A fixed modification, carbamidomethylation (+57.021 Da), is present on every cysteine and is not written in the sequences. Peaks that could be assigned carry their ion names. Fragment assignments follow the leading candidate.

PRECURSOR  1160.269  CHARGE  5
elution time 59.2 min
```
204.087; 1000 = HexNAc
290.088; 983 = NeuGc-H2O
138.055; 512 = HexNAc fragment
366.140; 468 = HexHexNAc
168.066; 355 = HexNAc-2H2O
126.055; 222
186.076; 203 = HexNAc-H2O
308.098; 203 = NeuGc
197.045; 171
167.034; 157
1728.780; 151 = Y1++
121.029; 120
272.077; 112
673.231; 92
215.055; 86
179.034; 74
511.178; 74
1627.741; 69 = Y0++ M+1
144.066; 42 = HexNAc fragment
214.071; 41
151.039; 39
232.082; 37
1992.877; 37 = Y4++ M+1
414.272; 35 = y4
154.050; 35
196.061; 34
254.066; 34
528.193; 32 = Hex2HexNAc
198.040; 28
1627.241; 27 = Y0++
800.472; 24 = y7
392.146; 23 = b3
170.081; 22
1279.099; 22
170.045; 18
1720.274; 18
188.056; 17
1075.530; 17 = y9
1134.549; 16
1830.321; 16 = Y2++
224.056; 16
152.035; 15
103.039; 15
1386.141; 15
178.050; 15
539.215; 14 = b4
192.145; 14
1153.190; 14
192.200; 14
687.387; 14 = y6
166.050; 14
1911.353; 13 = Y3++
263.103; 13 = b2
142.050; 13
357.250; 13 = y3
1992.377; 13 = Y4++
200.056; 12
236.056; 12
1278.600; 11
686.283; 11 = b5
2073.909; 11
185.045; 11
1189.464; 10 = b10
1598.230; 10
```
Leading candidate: FDEFFSQGCAPGYEKN(HexNAc4Hex5NeuGc3)STLCDLCIGPLK (prob. 90%)
Modified residues: an N-glycan of composition HexNAc4Hex5NeuGc3 on N16; Cleavages seen: 10 of 27; Precursor neutral mass: 5796.309 Da; Order taken from the database: F1-D2, S6-A10, P11-L19, C20-D21, C23-I24, P26-K28

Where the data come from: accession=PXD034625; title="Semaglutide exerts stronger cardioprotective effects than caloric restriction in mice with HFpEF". Sample source (organism): Mus musculus. Aged female mice were fed a high-fat diet with angiotensin II infusion to model HFpEF, then treated with semaglutide, vehicle or pair feeding, and compared with chow controls. Left ventricle and plasma proteomes were measured. Sample conditions: material: blood plasma. Protease used: trypsin. Method used for fragmentation: HCD.